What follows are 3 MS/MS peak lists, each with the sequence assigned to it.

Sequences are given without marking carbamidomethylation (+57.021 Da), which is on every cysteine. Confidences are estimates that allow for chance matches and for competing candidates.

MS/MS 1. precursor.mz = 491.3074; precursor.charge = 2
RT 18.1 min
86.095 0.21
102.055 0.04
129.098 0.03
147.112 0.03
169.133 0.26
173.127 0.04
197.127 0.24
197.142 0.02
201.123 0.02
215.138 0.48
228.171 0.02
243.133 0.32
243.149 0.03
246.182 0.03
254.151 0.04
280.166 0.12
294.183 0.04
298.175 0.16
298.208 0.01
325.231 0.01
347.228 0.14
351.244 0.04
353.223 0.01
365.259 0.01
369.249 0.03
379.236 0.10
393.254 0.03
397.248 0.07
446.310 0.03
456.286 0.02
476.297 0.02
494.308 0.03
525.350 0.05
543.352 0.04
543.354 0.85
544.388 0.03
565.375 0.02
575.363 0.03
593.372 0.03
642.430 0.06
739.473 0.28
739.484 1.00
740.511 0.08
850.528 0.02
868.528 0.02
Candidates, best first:
- IEPVPVTVK, probability 99%
Bond coverage: 7 of 8
Source protein: Muc22p (MUC22, A0A922IQH8)
Taxon: Schistosoma haematobium
Ions assigned: 86.095 [immonium L/I] | 102.055 [immonium E] | 147.112 [y1] | 215.138 [a2] | 228.171 [y2-H2O] | 243.133 [b2] | 246.182 [y2] | 280.166 [int(PVT-H2O)] | 294.183 [int(PVP)] | 298.175 [int(PVT)] | 347.228 [y3] | 397.248 [int(VPVT)] | 525.350 [y5-H2O] | 543.352 [y5] | 642.430 [y6] | 739.473 [y7] | 868.528 [y8]

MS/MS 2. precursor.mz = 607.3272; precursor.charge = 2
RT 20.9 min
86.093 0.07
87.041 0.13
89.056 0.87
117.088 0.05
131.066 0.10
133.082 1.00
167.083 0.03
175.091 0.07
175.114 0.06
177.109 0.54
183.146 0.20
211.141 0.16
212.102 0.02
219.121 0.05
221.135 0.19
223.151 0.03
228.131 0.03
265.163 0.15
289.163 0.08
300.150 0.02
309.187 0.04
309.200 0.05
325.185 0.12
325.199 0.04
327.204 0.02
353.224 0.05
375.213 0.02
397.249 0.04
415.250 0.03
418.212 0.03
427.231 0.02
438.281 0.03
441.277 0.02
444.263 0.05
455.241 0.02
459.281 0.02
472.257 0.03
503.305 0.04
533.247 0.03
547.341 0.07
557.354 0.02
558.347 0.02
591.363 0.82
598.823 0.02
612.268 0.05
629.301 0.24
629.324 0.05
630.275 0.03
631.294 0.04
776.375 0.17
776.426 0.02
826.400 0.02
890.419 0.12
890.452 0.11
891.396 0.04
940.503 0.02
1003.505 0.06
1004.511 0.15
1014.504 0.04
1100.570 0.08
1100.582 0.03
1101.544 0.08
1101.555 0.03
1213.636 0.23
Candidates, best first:
- IPINFPNENR, probability 99%
Bond coverage: 7 of 9
Ions assigned: 183.146 [a2] | 211.141 [b2] | 289.163 [y2] | 418.212 [y3] | 438.281 [b4] | 598.823 [p-NH3++] | 612.268 [y5-NH3] | 629.301 [y5] | 776.375 [y6] | 890.419 [y7] | 1003.505 [y8] | 1100.570 [y9] | 1213.636 [p]

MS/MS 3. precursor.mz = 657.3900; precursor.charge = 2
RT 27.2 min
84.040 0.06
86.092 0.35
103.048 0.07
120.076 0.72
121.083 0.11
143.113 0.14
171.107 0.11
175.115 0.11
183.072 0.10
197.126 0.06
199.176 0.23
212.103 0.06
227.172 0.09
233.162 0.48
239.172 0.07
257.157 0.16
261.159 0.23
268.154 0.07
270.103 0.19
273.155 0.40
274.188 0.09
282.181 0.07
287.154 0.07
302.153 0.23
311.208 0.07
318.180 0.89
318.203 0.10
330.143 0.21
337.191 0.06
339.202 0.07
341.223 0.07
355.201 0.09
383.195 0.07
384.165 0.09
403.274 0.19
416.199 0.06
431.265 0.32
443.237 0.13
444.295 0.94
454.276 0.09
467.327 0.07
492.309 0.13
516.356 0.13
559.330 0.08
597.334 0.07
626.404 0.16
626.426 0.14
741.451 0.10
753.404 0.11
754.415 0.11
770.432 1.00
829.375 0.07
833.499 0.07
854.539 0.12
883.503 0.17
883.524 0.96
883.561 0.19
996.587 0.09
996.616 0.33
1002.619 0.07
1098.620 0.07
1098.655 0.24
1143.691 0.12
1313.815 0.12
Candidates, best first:
- GLFIINPDGIVR, probability 90%
Bond coverage: 5 of 11
Source protein: Thioredoxin peroxidase (PRDX3_1, A0A095A0V3)
Taxon: Schistosoma haematobium
Ions assigned: 257.157 [y2-NH3] | 274.188 [y2] | 318.180 [b3] | 383.195 [int(PDGI)] | 403.274 [a4] | 431.265 [b4] | 444.295 [y4] | 559.330 [y5] | 883.503 [y8] | 996.587 [y9]

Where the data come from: The sample analysed here came from Schistosoma haematobium. First in-depth proteomic characterisation of Schistosoma haematobium extracts that interact with the host: adult excretory/secretory products, adult tegument, egg excretory/secretory products and soluble egg antigens. Adult ES, tegument and egg ES were fractionated by OFFGEL electrophoresis into 24 fractions per replicate, while soluble egg antigen samples were digested in solution; numbers of replicates differ between extracts. Experimental condition: run type: fraction series; strain: Egyptian strain; extract: OFFGEL fraction, trypsin digest; fraction: 11. Proteins were cut into peptides with trypsin. Run on TripleTOF 5600.